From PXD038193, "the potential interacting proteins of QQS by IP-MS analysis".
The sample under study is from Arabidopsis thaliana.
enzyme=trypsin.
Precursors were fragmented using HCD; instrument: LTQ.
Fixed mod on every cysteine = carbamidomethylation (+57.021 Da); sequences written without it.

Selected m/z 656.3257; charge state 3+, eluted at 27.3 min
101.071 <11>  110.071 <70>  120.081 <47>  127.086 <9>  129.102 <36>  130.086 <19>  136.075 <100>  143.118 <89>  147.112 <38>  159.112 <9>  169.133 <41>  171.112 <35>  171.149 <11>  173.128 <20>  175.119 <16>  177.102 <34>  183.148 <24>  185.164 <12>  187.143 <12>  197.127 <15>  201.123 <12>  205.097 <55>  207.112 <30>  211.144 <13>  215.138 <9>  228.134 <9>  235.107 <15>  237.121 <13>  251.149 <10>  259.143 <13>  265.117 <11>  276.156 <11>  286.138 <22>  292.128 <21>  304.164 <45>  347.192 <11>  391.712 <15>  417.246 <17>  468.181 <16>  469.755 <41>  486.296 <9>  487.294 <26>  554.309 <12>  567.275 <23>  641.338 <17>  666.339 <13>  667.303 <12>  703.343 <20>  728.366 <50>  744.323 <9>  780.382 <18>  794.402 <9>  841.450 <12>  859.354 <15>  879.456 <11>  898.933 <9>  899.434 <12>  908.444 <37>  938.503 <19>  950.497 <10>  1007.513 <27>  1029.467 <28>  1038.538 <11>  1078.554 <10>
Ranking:
1) GLDYLHSQDPLSSHGNVK (99%)
Elemental formula: C85H131N25O29
Calculated mass: 1965.9545 Da
Intensity explained: 52%
Backbone bonds with an ion: 10 of 17
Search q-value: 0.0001
Measured neutral mass: 1965.955 Da
Labelled peaks: {"147.112": "y1", "417.246": "y4", "554.309": "y5", "641.338": "y6", "728.366": "y7", "841.450": "y8", "938.503": "y9", "469.755": "y9(2+)", "703.343": "y13(2+)", "898.933": "y16(2+)", "171.112": "b2", "286.138": "b3", "1029.467": "b9", "129.102": "y1-H2O", "130.086": "y1-NH3", "143.118": "a2", "173.128": "internal-LS-CO", "183.148": "internal-PL-CO", "201.123": "internal-LS", "211.144": "internal-PL", "251.149": "internal-LH", "468.181": "internal-HSQD", "101.071": "Imm-Q", "110.071": "Imm-H", "136.075": "Imm-Y", "899.434": "y16(2+) isotope"}
Another precursor seems to contribute: GFVVNQVGYAEK (2+, m/z 655.84): b2 205.097, y2 276.156, b3 304.164, y3 347.192, y5 567.275, y7 794.402, y8 908.444, y9 1007.513